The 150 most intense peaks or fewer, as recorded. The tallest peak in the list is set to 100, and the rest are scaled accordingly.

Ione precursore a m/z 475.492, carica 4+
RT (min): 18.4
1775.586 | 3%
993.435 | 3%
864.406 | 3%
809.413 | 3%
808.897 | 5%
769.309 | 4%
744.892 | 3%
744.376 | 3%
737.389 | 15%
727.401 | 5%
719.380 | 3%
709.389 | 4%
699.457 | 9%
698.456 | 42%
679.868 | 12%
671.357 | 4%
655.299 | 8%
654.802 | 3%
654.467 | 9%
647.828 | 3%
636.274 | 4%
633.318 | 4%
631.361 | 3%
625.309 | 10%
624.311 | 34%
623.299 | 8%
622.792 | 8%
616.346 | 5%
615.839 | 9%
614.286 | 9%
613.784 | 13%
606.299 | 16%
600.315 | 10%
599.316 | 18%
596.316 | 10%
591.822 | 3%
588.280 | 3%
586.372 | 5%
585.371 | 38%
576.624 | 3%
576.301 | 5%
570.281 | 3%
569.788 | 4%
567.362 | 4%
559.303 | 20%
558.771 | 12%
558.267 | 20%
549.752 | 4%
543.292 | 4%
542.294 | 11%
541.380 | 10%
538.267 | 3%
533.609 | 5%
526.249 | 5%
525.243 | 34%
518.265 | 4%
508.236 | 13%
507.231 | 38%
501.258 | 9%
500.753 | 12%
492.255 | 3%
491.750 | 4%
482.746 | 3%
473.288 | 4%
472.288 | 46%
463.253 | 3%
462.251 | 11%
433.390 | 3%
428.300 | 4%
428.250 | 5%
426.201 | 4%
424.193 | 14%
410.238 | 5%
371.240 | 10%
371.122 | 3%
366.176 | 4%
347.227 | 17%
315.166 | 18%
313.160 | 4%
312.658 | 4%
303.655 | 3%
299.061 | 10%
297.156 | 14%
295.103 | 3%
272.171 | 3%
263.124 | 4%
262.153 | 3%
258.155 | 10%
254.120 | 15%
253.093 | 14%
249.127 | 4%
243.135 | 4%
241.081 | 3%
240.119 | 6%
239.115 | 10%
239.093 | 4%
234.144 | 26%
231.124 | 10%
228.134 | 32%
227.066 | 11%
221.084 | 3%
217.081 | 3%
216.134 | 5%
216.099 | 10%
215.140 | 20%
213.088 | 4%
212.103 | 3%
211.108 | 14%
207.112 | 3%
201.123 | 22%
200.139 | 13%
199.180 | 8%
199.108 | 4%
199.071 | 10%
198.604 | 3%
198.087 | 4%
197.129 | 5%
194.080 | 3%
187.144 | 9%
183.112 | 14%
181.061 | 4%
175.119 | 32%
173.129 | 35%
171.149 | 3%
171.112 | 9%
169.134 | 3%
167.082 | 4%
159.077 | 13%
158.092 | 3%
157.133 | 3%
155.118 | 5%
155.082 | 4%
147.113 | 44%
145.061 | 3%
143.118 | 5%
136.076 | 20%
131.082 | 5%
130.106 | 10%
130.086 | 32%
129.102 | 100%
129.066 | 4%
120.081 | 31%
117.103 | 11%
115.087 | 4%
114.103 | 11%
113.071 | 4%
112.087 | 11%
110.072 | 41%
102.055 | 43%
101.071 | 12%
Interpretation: VQSLNIEN(+0.98)GSEKHDLSK, probability 99%
Modifications: deamidation on N8; Molecular formula: C79H131N23O31; Theoretical neutral mass: 1897.9381 Da; Matched intensity: 38%; From protein: Thyroid receptor-interacting protein 11 (TRIP11, Q15643); Location: 999-1015; Order not shown by the fragments: V1-Q2, G9-E11
Labelled peaks: imm. Q at 101.071, imm. E at 102.055, imm. H at 110.072, y1-18 at 129.102, y1-17 at 130.086, y1-18 M+1 at 130.106, y1 at 147.113, a2 at 200.139, b2-17 at 211.108, y2-18 at 216.134, b2 at 228.134, y2 at 234.144, b3-18 at 297.156, b3 at 315.166, y3 at 347.227, internal HDL at 366.176, b4-18 at 410.238, b4 at 428.250, y4 at 462.251, y4 M+1 at 463.253, y9-18^2 at 491.750, y9-18^2 M+1 at 492.255, y9^2 at 500.753, y9^2 M+1 at 501.258, b5 at 542.294, b5 M+1 at 543.292, y10-17^2 at 549.752, y10^2 at 558.267, y10^2 M+1 at 558.771, y5 at 599.316, y5 M+1 at 600.315, y11-18^2 at 613.784, y11-18^2 M+1 at 614.286, y11^2 at 622.792, y11^2 M+1 at 623.299, y6-18 at 709.389, y6 at 727.401

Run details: Derived from Homo sapiens. Conditions of this sample: strain: ZR-75-1; material: cultured breast cancer cells; health: breast carcinoma cell line; method: label-free LC-MS/MS, Q Exactive. The peptides come from proteins digested with trypsin. How were the ions fragmented? By HCD.